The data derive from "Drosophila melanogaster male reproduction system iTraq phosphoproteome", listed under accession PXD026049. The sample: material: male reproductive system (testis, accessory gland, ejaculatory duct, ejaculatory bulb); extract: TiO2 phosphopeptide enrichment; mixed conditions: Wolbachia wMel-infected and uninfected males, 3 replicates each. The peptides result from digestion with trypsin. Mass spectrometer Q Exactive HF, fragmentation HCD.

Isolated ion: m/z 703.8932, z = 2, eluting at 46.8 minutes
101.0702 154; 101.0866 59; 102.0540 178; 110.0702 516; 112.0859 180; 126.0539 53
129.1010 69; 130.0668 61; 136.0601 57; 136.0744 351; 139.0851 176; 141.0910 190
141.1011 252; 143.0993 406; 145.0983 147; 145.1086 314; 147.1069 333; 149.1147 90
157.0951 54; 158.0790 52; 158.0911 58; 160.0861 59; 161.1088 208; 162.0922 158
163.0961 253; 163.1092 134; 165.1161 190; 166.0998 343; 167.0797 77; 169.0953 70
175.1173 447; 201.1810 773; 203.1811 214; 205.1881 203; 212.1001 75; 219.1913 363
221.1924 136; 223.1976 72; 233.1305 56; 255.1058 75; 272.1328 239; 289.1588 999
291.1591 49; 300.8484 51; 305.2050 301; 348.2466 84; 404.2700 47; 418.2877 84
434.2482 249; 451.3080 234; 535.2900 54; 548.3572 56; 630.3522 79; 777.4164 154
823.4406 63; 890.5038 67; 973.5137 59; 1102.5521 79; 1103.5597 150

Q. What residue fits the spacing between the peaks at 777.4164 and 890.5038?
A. Measured gap 113.0874 versus residue mass 113.0841: a match to leucine or isoleucine (L/I).

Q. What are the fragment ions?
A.
- y1, 175.1173
- y2, 289.1588
- y5, 630.3522
- y8, 973.5137
- b1, 434.2482
- b2, 535.2900
- b4, 777.4164
- b5, 890.5038
- y1-17, 158.0911
- y2-17, 272.1328
- E immonium, 102.0540
- R-17 immonium, 112.0859

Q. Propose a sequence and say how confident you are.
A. [iTRAQ8plex]-ETLELIDNR
How sure: 99%

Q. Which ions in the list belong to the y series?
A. y1, y2, y5 and y8.

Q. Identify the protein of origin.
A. Sarcolemmal membrane-associated protein (CG17494-RB, B5RJH6), residues 833 to 841 (shared; other genes: 1).